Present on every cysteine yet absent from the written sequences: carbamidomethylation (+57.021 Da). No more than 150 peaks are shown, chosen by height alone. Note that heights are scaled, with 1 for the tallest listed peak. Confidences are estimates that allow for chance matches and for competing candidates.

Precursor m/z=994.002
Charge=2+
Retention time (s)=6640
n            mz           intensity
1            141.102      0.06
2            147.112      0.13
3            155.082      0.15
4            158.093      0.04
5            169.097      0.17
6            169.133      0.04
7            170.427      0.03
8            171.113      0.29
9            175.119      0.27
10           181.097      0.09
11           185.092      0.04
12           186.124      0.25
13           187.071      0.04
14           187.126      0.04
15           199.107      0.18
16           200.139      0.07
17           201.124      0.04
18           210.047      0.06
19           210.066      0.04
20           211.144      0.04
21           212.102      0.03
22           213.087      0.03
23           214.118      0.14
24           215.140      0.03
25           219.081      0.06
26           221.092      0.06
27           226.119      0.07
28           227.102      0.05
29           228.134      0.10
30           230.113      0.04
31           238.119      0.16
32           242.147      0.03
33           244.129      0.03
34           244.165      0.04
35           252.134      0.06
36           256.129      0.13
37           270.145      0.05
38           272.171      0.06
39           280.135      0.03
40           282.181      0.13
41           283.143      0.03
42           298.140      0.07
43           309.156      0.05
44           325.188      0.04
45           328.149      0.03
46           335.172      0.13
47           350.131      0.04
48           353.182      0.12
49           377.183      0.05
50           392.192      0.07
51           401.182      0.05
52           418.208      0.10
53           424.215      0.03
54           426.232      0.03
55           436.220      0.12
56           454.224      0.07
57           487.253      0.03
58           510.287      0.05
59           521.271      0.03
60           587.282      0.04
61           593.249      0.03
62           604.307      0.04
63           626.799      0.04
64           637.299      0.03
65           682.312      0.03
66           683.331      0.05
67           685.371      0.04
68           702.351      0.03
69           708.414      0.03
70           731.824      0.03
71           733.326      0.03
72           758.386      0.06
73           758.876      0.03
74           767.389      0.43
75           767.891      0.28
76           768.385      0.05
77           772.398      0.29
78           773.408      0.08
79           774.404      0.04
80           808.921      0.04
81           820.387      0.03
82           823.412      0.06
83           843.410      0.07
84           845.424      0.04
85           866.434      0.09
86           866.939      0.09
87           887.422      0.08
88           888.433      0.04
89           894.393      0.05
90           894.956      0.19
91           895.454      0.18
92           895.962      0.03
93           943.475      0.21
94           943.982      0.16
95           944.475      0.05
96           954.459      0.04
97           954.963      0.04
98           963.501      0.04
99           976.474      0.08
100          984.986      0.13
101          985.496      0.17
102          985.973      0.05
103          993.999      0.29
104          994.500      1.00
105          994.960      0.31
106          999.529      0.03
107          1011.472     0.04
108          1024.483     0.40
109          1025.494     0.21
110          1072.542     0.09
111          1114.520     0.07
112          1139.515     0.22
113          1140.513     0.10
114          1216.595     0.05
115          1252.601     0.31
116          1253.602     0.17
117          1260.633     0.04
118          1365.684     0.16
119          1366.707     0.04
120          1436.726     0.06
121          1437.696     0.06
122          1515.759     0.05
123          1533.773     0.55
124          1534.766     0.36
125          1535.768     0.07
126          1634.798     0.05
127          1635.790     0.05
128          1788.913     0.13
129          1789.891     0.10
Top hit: TPGPTPAIIDHDSTFYVR
ID confidence: confident, 99%
Could also be: n/a
Elemental formula: C90H135N23O28
Theoretical neutral mass: 1985.9847 Da
Bonds covered: 15 of 17
Protein match: Dimethylglycine dehydrogenase, mitochondrial (CELE_Y37E3.17, A0A486WWC6)
Residues: 273-290
Order not fixed by the main ion series: F15-V17
Peak assignments:
- int PA-CO, 141.10
- int PG, 155.08
- y1-NH3, 158.09
- int PA, 169.10
- a2, 171.11
- y1, 175.12
- b2-H2O, 181.10
- b2, 199.11
- a3, 228.13
- b3-H2O, 238.12
- int PGP, 252.13
- b3, 256.13
- int TPA, 270.15
- int PAI, 282.18
- a4, 325.19
- b4-H2O, 335.17
- b4, 353.18
- a5, 426.23
- b5-H2O, 436.22
- b5, 454.22
- int PGPTPA, 521.27
- b7-H2O, 604.31
- y10 2+, 626.80
- y11 2+, 683.33
- y5, 685.37
- b14 2+, 702.35
- y13-H2O 2+, 758.39
- y13-NH3 2+, 758.88
- y13 2+, 767.39
- y13 2+ M+1, 767.89
- y6, 772.40
- y6 M+1, 773.41
- y14-H2O 2+, 808.92
- y15 2+, 866.43
- y15 2+ M+1, 866.94
- y7, 887.42
- y7 M+1, 888.43
- y16 2+, 894.96
- y16 2+ M+1, 895.45
- y16 2+ M+2, 895.96
- y17 2+, 943.48
- y17 2+ M+1, 943.98
- y17 2+ M+2, 944.48
- b10, 963.50
- p-H2O 2+, 984.99
- p-NH3 2+, 985.50
- p 2+, 994.00
- y8, 1024.48
- y8 M+1, 1025.49
- y9, 1139.52
- y9 M+1, 1140.51
- y10, 1252.60
- y10 M+1, 1253.60
- y11, 1365.68
- y12, 1436.73
- y13-H2O, 1515.76
- y13, 1533.77
- y13 M+1, 1534.77
- y13 M+2, 1535.77
- y14, 1634.80
- y14 M+1, 1635.79
- y16, 1788.91

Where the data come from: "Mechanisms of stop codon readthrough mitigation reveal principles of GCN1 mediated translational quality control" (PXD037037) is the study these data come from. Species in the dataset: Caenorhabditis elegans and Homo sapiens. The proteins underwent trypsin digestion. Fragment spectra were generated by HCD and measured on Q Exactive HF.